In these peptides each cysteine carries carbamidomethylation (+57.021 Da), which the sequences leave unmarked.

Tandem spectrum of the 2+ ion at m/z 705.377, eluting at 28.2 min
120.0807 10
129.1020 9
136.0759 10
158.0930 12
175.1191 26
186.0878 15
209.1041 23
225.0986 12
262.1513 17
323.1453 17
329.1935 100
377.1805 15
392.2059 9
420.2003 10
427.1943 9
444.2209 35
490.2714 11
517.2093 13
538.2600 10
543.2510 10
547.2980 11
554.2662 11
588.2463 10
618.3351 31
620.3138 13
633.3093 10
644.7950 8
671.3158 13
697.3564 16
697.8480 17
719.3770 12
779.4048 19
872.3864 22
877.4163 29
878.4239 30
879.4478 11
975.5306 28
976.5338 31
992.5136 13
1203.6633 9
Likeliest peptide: AHNIPIAVGTSSSR, strong
PTMs: none
Elemental formula: C59H100N20O20
Intensity explained: 13%
Bond coverage: 4 of 13
Peak assignments: 158.0930 -> y1-NH3, 175.1191 -> y1, 209.1041 -> b2, 262.1513 -> y2, 323.1453 -> b3

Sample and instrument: Digestion was done with trypsin. The peptide ions were fragmented by HCD; the mass spectrometer was Q Exactive Plus.